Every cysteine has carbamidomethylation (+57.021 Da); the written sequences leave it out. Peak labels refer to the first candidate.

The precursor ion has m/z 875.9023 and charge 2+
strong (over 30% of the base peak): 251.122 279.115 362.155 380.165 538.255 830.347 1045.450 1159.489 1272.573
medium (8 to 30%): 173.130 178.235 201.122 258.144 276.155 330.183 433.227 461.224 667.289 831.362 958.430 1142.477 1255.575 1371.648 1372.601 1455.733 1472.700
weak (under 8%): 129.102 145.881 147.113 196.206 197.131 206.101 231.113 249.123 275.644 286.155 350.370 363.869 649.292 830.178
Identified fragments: 1272.573 = y10; 1159.489 = y9; 362.155 = b3-H2O; 251.122 = a2; 1045.450 = y8; 279.115 = b2; 380.165 = b3; 538.255 = y4; 830.347 = y6; 667.289 = y5; 173.130 = int TV-CO; 276.155 = y2; 958.430 = y7; 1472.700 = y12; 258.144 = y2-H2O; 461.224 = b4-H2O; 1371.648 = y11; 201.122 = int TV; 1142.477 = y9-NH3; 249.123 = int FT; 649.292 = y5-H2O; 129.102 = y1-H2O; 231.113 = int FT-H2O; 147.113 = y1
Top hit: MFTVLNSQYEFDEK
Reliability: 0.99
Alternative assignments: none
Modifications: none
Formula: C79H115N17O26S
Precursor error: -1.1 ppm
Matched intensity: 84%
Cleavages seen: 11 of 13
Residues the ladder does not order: M1-F2, F11-D12

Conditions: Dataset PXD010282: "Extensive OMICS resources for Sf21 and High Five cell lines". Species listed for the study: Spodoptera frugiperda and Trichoplusia ni. Experimental condition: strain: High Five; material: cells; extract: tryptic peptides, high pH reversed-phase prefractionated; method: MaxQuant Andromeda peak list, HCD FTMS. Cleavage enzyme: trypsin. Fragment m/z values are singly charged equivalents where a charge could be assigned, and as recorded otherwise.